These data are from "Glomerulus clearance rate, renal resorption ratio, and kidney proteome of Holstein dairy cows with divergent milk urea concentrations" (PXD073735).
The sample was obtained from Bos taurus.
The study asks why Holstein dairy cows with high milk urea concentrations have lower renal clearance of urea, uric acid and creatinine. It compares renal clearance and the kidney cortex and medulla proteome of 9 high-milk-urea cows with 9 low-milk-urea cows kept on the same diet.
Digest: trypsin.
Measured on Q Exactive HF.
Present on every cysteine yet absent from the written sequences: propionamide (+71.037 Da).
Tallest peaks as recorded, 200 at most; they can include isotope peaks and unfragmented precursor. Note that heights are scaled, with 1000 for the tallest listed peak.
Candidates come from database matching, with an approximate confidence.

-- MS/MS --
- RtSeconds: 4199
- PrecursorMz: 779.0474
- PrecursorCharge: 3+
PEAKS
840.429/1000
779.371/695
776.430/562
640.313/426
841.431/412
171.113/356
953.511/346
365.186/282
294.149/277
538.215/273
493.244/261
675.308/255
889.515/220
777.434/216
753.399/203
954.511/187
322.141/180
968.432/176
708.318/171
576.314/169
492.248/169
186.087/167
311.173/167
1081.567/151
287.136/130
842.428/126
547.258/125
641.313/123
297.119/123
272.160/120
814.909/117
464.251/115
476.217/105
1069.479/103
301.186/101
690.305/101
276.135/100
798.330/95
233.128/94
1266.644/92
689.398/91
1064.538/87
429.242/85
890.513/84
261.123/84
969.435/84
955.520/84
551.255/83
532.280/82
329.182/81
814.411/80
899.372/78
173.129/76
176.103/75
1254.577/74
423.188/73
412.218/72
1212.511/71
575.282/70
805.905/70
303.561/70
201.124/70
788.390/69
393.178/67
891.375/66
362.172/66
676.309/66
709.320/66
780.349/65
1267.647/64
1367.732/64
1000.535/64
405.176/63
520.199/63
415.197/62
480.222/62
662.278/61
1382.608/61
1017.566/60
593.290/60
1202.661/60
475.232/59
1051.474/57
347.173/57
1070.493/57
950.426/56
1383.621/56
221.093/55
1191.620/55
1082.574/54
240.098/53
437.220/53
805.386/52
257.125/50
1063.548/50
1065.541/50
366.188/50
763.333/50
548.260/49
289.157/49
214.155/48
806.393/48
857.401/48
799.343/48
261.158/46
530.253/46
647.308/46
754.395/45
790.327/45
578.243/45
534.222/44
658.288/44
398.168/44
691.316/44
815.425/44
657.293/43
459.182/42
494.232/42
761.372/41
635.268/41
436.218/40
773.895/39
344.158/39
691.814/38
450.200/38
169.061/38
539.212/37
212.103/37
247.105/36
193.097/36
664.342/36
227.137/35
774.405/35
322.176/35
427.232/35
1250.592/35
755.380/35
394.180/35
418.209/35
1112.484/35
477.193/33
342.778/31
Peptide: AVTGYTDPYTGQQISLFQAM[Oxidation]K
Reliability: 99%
PTMs: oxidation on M20; Molecular formula: C104H159N25O34S; Calculated monoisotopic mass: 2334.1202 Da; Precursor error: +0.1 ppm; Intensity explained: 71%; Bond coverage: 17 of 20; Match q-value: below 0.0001; Organism: Bos taurus; Neutral mass: 2334.120 Da; Order not shown by the fragments: A1-V2, G11-Q12, M20-K21
Annotated peaks: 294.149 is y2; 365.186 is y3; 493.244 is y4; 640.313 is y5; 753.399 is y6; 840.429 is y7; 953.511 is y8; 1081.567 is y9; 1266.644 is y11; 814.411 is y14^2+; 171.113 is b2; 272.160 is b3; 329.182 is b4; 492.248 is b5; 593.290 is b6; 708.318 is b7; 805.386 is b8; 968.432 is b9; 1069.479 is b10; 1254.577 is b12; 1382.608 is b13; 276.135 is y2-18; 347.173 is y3-18; 429.242 is y4-64; 475.232 is y4-18; 476.217 is y4-17; 576.314 is y5-64; 689.398 is y6-64; 776.430 is y7-64; 889.515 is y8-64; 1017.566 is y9-64; 1063.548 is y9-18; 1064.538 is y9-17; 532.280 is y9-18^2+; 1191.620 is y10-18; 805.905 is y14-17^2+; 311.173 is b4-18; 575.282 is b6-18; 690.305 is b7-18; 950.426 is b9-18; 1051.474 is b10-18; 301.186 is a4; 464.251 is a5; 173.129 is int VT-28; 186.087 is int GQ; 193.097 is int GY-28; 201.124 is int VT; 221.093 is int GY; 233.128 is int PY-28; 257.125 is int QQ; 261.123 is int PY; 261.158 is int LF; 287.136 is int TGQ; 322.141 is int TGY; 344.158 is int PYT-18; 362.172 is int PYT; 415.197 is int TGQQ; 423.188 is int TGYT; 427.232 is int GQQI; 450.200 is int YTGQ; 675.308 is int PYTGQQ; 366.188 is y3 13C; 641.313 is y5 13C; 676.309 is int PYTGQQ 13C; 709.320 is b7 13C; 777.434 is y7-64 13C; 806.393 is b8 13C; 814.909 is y14^2+ 13C; 841.431 is y7 13C; 842.428 is y7 13C2; 890.513 is y8-64 13C; 954.511 is y8 13C; 955.520 is y8 13C2; 969.435 is b9 13C; 1065.541 is y9-17 13C; 1082.574 is y9 13C; 1267.647 is y11 13C; 1383.621 is b13 13C